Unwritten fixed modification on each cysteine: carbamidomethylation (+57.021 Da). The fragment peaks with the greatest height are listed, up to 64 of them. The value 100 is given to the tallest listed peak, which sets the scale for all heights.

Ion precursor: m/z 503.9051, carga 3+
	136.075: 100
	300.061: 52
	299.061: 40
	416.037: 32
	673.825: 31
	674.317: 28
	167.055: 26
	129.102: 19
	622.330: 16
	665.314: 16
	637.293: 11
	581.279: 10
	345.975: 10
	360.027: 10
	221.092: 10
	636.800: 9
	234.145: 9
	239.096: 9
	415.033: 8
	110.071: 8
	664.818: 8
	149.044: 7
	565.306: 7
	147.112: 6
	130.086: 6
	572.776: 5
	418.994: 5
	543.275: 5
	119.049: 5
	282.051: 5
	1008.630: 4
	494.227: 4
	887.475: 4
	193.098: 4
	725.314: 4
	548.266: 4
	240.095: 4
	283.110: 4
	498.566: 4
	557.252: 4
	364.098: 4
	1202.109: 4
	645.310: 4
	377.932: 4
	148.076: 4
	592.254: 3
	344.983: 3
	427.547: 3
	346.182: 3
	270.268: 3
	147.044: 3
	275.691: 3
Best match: YGQNCHKGPPHSK (0.99)
Modifications: only the fixed ones
Intensity explained: 46%
Backbone bonds with an ion: 8 of 12
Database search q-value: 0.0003
Neutral mass: 1508.693 Da
Order not fixed by the main ion series: N4-C5, H6-K7, P9-H11
Fragment ions: 110.07 imm(H), 129.10 y1-H2O, 130.09 y1-NH3, 136.08 imm(Y), 147.11 y1, 193.10 a2, 221.09 b2, 234.15 y2, 565.31 y5, 572.78 y10-NH3²⁺, 581.28 y10²⁺, 622.33 y6, 636.80 y11-NH3²⁺, 645.31 y11²⁺, 664.82 y12-H2O²⁺, 665.31 y12-NH3²⁺, 673.83 y12²⁺, 887.48 y8

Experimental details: The study's record names Homo sapiens and Mus musculus. Protease used: trypsin. These spectra were measured on Q Exactive.